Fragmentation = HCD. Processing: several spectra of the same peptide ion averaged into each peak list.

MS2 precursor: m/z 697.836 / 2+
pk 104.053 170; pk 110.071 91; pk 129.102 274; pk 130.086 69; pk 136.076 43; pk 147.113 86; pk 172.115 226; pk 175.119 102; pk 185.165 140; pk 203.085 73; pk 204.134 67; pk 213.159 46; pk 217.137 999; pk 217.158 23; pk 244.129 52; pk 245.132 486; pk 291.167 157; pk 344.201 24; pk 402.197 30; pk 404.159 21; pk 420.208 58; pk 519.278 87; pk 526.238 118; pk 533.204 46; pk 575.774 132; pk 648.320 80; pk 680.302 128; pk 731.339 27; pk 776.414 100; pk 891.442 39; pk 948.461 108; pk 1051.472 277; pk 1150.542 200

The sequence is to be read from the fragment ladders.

Converting the precursor at m/z 697.836 (2+) to neutral mass gives 1393.657 Da.

y ions: C-terminus first, starting mass water plus a proton (19.018):
y1 147.113: +128.095 = K
y2 204.134: +57.021 = G
y3 291.167: +87.033 = S
y4 420.208: +129.041 = E
y5 519.278: +99.070 = V
y6 648.320: +129.042 = E
y7 776.414: +128.094 = K
y8 891.442: +115.028 = D
y9 948.461: +57.019 = G
y10 1051.472: +103.011 = C
y11 1150.542: +99.070 = V
Spacing between the final y ion and MH+: 244.12 = maybe F + P, or L/I + M; order not shown

Take a proton (1.007) as the start and read the b series from the N-terminus:
b2 245.132: +244.125 = maybe F + P, or L/I + M; order not shown
b3 344.201: +99.069 = V

Together the steps give [244.125]VCGDKEVESGK, with each open stretch written as its mass.

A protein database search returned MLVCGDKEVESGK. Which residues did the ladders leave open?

244.125: ML, 244.125 by calculation
Its calculated mass is 1393.658 Da, and the precursor gives 1393.657.

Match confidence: 99%
Assigned peaks:
- 104.053: imm M
- 129.102: y1-H2O
- 130.086: y1-NH3
- 147.113: y1
- 185.165: internal-LV-CO
- 203.085: internal-VC
- 204.134: y2
- 213.159: internal-LV
- 217.137: a2
- 244.129: internal-DK
- 245.132: b2
- 291.167: y3
- 344.201: b3
- 402.197: y4-H2O
- 404.159: internal-CGDK
- 420.208: y4
- 519.278: y5
- 526.238: y10²⁺
- 575.774: y11²⁺
- 648.320: y6
- 776.414: y7
- 891.442: y8
- 948.461: y9
- 1051.472: y10
- 1150.542: y11